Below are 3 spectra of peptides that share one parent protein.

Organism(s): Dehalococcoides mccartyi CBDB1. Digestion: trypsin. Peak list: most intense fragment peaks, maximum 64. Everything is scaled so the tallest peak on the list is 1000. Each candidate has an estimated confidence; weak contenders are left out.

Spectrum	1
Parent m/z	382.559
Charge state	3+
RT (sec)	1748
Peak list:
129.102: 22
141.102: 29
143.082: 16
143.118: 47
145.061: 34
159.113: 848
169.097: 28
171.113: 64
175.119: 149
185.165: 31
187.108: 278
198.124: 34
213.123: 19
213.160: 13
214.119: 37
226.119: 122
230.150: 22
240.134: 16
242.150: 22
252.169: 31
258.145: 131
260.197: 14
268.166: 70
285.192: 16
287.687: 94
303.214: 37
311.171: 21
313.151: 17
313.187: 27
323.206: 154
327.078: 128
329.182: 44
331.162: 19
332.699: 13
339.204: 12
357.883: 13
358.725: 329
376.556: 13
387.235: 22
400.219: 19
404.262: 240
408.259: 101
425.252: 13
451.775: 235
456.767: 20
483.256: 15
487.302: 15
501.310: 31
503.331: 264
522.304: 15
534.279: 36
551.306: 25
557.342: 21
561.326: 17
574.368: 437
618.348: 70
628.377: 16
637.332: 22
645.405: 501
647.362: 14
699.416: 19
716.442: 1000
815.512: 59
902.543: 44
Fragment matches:
- y1, 175.119
- y2, 303.214
- y3, 404.262
- y4, 503.331
- y4(2+), 252.169
- y5, 574.368
- y5(2+), 287.687
- y6, 645.405
- y6(2+), 323.206
- y7, 716.442
- y7(2+), 358.725
- y8, 815.512
- y8(2+), 408.259
- y9, 902.543
- y9(2+), 451.775
- y10(2+), 501.310
- b2, 145.061
- b4, 331.162
- y3-NH3, 387.235
- y5-NH3, 557.342
- y6-NH3, 628.377
- y7-NH3, 699.416
- b3-H2O, 226.119
- b4-H2O, 313.151
- b6-H2O, 483.256
- precursor-H2O(3+), 376.556
- AA internal, 143.082
- VA-CO internal, 143.118
- SV-CO internal, 159.113
- SV-H2O internal, 169.097
- VA internal, 171.113
- SV internal, 187.108
- AAA internal, 214.119
- TK internal, 230.150
- SVA-H2O internal, 240.134
- VAA internal, 242.150
- SVA internal, 258.145
- VAAA internal, 313.187
- SVAA internal, 329.182
Suggested sequence: GSVSVAAAVTKR
P(correct): 0.99

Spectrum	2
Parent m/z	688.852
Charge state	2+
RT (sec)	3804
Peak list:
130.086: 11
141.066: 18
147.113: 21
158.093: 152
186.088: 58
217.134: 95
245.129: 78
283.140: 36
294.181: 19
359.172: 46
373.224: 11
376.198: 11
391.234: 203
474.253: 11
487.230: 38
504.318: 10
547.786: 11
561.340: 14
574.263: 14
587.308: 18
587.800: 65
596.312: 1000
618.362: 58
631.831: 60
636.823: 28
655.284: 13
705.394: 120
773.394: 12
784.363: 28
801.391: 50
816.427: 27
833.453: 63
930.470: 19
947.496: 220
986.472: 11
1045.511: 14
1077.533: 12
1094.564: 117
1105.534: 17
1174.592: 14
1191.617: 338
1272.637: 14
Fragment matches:
- y1, 147.113
- y2, 294.181
- y3, 391.234
- y4, 504.318
- y5, 561.340
- y6, 618.362
- y7, 705.394
- y8, 833.453
- y9, 947.496
- y9(2+), 474.253
- y10, 1094.564
- y10(2+), 547.786
- y11, 1191.617
- y11(2+), 596.312
- y12(2+), 631.831
- b2, 186.088
- b3, 283.140
- b10, 986.472
- y1-NH3, 130.086
- y3-H2O, 373.224
- y8-NH3, 816.427
- y9-NH3, 930.470
- y10-NH3, 1077.533
- y11-NH3, 1174.592
- y11-H2O(2+), 587.308
- y11-NH3(2+), 587.800
- b6-NH3, 655.284
- a2, 158.093
- PF-CO internal, 217.134
- PF internal, 245.129
- PFN internal, 359.172
- PFNQ internal, 487.230
- PFNQS internal, 574.263
Suggested sequence: NAPFNQSGGLPFK
P(correct): 0.99

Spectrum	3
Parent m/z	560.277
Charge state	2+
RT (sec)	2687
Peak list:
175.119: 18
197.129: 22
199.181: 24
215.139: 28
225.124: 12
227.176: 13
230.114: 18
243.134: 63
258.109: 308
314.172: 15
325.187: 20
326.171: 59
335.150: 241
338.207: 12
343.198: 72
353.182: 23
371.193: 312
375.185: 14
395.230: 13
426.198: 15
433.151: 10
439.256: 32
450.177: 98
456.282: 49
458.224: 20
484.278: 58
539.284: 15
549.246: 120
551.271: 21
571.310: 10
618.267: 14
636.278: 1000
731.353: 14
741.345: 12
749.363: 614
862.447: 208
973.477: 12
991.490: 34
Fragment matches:
- y1, 175.119
- y2, 335.150
- y3, 450.177
- y4, 549.246
- y5, 636.278
- y6, 749.363
- y6(2+), 375.185
- y7, 862.447
- y8, 991.490
- b3, 258.109
- b4, 371.193
- b5, 484.278
- b6, 571.310
- y3-NH3, 433.151
- y5-H2O, 618.267
- y6-H2O, 731.353
- y8-H2O, 973.477
- b4-H2O, 353.182
- a3, 230.114
- a4, 343.198
- a5, 456.282
- precursor-H2O(2+), 551.271
- LI-CO internal, 199.181
- EL-CO internal, 215.139
- EL-H2O internal, 225.124
- LI internal, 227.176
- EL internal, 243.134
- AEL internal, 314.172
Suggested sequence: GAELISVDC[Carbamidomethyl]R
P(correct): 0.99

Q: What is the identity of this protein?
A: Formate dehydrogenase, major subunit (fdnG, A0A916KLL6).

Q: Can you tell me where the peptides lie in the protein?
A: GAELISVDCR (248-257), NAPFNQSGGLPFK (780-792), GSVSVAAAVTKR (907-918).

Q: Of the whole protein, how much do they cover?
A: 35 of 993 amino acid residues (4%).